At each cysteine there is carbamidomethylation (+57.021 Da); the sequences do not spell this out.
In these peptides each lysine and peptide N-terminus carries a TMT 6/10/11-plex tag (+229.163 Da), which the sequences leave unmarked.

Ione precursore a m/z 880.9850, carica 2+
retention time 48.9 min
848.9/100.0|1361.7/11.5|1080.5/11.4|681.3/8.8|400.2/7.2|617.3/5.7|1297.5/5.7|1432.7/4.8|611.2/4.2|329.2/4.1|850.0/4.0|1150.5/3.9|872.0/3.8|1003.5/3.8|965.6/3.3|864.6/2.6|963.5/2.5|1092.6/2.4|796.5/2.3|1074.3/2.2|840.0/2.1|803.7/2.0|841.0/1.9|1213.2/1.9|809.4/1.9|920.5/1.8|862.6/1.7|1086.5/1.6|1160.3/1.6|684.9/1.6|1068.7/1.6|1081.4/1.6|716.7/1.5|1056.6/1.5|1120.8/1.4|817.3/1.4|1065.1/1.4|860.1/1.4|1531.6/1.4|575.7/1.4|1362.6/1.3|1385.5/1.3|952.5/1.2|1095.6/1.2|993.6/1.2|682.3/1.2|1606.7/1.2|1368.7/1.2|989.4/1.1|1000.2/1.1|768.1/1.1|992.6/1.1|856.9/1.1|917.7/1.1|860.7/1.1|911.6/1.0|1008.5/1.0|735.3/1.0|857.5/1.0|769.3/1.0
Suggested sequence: VAPNPTGVDSAM(ox)K (confidence 99%)
Monoisotopic mass: 1759.9544 Da; Error: +0.6 ppm; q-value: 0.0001; From protein: Epidermal growth factor-like protein 7 (EGFL7, Q9UHF1); Protein's organism: Homo sapiens; Neutral mass: 1759.955 Da
Annotation:
681.3  y4+
796.5  y5+
1361.7  y11+
1432.7  y12+
329.2  b1+
400.2  b2+
611.2  b4+
965.6  b8+
1080.5  b9+
872.0  p-H2O++
682.3  y4+ M+1
1081.4  b9+ M+1
1362.6  y11+ M+1

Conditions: Taxonomy: Homo sapiens. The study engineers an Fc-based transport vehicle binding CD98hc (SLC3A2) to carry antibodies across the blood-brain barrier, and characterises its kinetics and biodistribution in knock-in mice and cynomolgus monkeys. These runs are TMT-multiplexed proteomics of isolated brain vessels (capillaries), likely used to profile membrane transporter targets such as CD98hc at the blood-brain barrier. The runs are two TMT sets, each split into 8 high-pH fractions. Cleaved with trypsin. MS/MS on Orbitrap Fusion, fragmentation by CID. The fragment scans are low resolution (about ±0.5 m/z).